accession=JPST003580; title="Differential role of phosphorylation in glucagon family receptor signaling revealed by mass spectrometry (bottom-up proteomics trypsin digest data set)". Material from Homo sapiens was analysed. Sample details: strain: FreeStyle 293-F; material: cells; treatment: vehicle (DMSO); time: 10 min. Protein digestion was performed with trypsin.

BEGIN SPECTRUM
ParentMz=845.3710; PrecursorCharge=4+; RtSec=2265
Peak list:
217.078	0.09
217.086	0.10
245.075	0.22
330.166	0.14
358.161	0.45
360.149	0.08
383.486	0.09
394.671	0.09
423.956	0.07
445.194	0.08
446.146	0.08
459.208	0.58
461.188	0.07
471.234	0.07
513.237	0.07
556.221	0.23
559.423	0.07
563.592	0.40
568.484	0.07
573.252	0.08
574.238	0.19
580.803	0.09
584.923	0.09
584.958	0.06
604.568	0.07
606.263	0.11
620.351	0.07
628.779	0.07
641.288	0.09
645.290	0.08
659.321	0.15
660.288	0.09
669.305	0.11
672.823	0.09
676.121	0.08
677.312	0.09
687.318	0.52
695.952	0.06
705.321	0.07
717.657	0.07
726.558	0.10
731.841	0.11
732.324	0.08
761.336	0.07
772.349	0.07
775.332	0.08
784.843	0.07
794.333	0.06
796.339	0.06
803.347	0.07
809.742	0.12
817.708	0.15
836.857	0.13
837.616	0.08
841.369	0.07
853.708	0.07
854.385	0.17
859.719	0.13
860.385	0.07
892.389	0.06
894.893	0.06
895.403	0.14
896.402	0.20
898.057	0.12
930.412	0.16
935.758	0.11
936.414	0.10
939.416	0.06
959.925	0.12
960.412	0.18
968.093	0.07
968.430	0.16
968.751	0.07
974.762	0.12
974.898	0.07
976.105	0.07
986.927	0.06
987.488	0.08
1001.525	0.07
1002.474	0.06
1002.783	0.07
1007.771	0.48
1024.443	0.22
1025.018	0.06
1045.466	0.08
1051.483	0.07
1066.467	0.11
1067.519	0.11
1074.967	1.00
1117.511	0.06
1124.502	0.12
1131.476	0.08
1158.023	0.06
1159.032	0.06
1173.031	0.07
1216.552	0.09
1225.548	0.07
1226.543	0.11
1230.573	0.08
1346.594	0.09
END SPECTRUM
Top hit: DELTDLDQSNVTEETPEGEEHHPVADTENK (99%)
Theoretical neutral mass: 3377.4655 Da
Intensity explained: 56%
Bonds covered: 17 of 29
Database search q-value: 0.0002
Stretches of unproven order: D1-E2, S9-N10, G18-V24, D26-K30
Labelled peaks: 1074.97 = y19++; 459.21 = b4; 687.32 = b6; 1007.77 = y27+++; 358.16 = b3; 563.59 = y15+++; 556.22 = b5-H2O; 1024.44 = y18++; 245.08 = b2; 574.24 = b5; 930.41 = b8; 659.32 = a6; 330.17 = a3; 895.40 = y16++; 859.72 = y23+++; 898.06 = y24+++; 959.93 = y17++; 1124.50 = y20++; 1066.47 = y19-NH3++; 669.31 = b6-H2O; 731.84 = y13++; 606.26 = y5; 935.76 = y25+++; 217.09 = a2; 1216.55 = y22-NH3++; 660.29 = y6-NH3; 677.31 = y6; 1346.59 = y24++; 1045.47 = y28+++; 1230.57 = b11; 1131.48 = b10; 445.19 = internal TDLD; 1173.03 = y21-NH3++; 461.19 = internal TEET; 796.34 = y14++